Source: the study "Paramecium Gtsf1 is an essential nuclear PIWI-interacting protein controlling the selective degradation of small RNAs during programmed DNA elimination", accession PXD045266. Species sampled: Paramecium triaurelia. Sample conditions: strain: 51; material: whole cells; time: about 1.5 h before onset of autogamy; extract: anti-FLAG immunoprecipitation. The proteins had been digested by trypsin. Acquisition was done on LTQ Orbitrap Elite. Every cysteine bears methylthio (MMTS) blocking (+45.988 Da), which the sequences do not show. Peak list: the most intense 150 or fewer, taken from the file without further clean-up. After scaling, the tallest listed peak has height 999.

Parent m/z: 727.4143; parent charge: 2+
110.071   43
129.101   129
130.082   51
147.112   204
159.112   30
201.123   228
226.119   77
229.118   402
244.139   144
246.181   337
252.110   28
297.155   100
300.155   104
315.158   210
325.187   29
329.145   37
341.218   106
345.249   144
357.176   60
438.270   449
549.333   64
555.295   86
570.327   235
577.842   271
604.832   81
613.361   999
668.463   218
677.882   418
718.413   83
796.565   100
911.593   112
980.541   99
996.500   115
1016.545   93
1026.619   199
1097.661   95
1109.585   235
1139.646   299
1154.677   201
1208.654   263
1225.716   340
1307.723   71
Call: VEAGADDKPIIVVK
Estimated probability: 50%
Alternatives: VEAGADDKPLIVVK - 50%
Mass alone cannot separate the I and L versions.
Observed mass: 1452.814 Da
Matched peaks for the first candidate: 129.101 y1-H2O; 147.112 y1; 201.123 a2; 229.118 b2; 246.181 y2; 300.155 b3; 329.145 EAGA internal; 345.249 y3; 357.176 b4; 549.333 y10 2+; 555.295 b11 2+; 577.842 y11 2+; 604.832 b12 2+; 613.361 y12 2+; 668.463 y6; 677.882 y13 2+; 718.413 p-H2O 2+; 796.565 y7; 911.593 y8; 996.500 b10; 1026.619 y9; 1097.661 y10; 1109.585 b11; 1154.677 y11; 1208.654 b12; 1225.716 y12; 1307.723 b13